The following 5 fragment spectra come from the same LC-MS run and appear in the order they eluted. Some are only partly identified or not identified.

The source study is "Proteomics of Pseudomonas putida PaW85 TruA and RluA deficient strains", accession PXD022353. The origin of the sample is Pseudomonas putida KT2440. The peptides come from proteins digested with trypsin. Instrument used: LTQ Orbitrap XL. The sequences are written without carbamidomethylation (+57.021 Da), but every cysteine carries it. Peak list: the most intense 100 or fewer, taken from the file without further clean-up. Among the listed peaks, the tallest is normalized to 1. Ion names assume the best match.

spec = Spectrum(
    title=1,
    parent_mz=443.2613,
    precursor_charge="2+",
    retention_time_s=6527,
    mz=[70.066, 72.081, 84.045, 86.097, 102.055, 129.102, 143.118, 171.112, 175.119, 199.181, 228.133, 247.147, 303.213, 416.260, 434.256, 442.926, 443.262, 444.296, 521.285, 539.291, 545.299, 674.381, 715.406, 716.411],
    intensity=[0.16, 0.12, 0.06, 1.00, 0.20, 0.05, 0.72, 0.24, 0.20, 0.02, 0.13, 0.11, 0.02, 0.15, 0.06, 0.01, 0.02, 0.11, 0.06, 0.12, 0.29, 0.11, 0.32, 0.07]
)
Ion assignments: 175.119 [y1+ +R]; 416.260 [y4+ +GAI]; 545.299 [y5+ +E]; 715.406 [y7+ +GL]; 171.112 [b2+ +GL]; 228.133 [b3+ +G]; 143.118 [a2+]; 434.256 [parent-H2O++]; 443.262 [parent++]; 84.045 [immonium E-H2O]; 86.097 [immonium L/I]; 102.055 [immonium E]; 716.411 [y7+ M+1]
Peptide: GLGLEGAIR (90%)
Intensity explained: 79%
Organism: Pseudomonas putida

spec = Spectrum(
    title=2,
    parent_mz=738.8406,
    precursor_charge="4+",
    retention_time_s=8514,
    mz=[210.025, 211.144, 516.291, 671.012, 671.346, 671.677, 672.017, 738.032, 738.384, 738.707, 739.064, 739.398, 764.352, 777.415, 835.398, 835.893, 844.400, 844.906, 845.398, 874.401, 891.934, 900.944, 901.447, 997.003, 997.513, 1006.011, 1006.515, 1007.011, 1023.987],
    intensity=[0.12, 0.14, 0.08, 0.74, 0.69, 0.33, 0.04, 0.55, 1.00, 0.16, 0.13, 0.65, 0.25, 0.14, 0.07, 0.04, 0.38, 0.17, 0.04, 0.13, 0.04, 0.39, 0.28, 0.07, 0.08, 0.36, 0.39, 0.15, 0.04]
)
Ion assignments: -
Peptide: no reliable match

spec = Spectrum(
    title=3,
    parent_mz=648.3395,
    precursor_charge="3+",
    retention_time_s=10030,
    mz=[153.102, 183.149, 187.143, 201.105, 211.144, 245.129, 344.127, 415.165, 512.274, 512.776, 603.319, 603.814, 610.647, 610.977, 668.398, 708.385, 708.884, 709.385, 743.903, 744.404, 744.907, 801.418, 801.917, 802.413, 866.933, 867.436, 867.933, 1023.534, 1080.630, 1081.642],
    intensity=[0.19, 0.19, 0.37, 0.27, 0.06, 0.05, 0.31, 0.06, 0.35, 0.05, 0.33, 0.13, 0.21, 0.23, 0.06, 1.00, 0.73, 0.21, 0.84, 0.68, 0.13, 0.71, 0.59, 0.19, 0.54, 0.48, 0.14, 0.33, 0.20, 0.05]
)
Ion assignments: 603.319 [y10++]; 708.385 [y12++ +PL]; 743.903 [y13++ +A]; 801.418 [y14++ +D]; 866.933 [y15++ +M]; 610.647 [y16+++ +P]; 211.144 [b2+ +LP]; 183.149 [a2+]; 344.127 [internal PMD]; 415.165 [internal PMDA]; 610.977 [y16+++ M+1]; 708.884 [y12++ M+1]; 709.385 [y12++ M+2]; 744.404 [y13++ M+1]; 744.907 [y13++ M+2]; 801.917 [y14++ M+1]; 802.413 [y14++ M+2]; 867.436 [y15++ M+1]; 867.933 [y15++ M+2]
Peptide: LPMDAPLPSYDDALLRR (90%)
Intensity explained: 79%
Organism: Pseudomonas putida

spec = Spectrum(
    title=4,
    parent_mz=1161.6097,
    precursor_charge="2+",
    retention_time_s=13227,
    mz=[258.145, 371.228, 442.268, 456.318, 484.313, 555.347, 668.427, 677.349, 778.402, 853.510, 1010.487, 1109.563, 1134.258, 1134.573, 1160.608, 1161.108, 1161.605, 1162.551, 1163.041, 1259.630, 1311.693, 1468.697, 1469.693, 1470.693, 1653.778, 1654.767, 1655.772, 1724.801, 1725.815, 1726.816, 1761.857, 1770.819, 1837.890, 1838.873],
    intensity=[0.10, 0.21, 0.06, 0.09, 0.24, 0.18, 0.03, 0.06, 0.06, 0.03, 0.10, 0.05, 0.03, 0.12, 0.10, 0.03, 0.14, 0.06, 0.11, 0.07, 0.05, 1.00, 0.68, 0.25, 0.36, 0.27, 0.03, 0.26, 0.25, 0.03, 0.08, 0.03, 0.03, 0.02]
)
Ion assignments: 677.349 [y7+]; 778.402 [y8+ +T]; 1010.487 [y10+ +TM]; 1109.563 [y11+ +V]; 1468.697 [y14+ +PFD]; 1653.778 [y16+ +GQ]; 1724.801 [y17+ +A]; 1837.890 [y18+ +L]; 371.228 [b4+]; 484.313 [b5+ +L]; 668.427 [b7+ +LA]; 853.510 [b9+ +GQ]; 456.318 [a5+]; 1161.108 [parent++]; 258.145 [internal LSG]; 1161.605 [parent++ M+1]; 1469.693 [y14+ M+1]; 1470.693 [y14+ M+2]; 1725.815 [y17+ M+1]; 1726.816 [y17+ M+2]
Peptide: LLSGLLAGQPFDVTMTGDASLSK selected as M+1 (90%)
Intensity explained: 77%

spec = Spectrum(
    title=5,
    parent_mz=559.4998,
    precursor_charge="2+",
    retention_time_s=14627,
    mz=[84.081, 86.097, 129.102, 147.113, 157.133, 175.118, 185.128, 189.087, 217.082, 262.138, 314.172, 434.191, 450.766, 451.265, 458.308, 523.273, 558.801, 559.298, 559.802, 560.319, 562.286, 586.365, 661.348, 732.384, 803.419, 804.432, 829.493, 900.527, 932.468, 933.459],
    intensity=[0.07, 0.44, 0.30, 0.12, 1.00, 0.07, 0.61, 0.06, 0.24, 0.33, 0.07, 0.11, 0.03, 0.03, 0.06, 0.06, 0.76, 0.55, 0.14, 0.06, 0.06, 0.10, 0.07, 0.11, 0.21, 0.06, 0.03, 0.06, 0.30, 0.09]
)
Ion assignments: -
Peptide: no confident match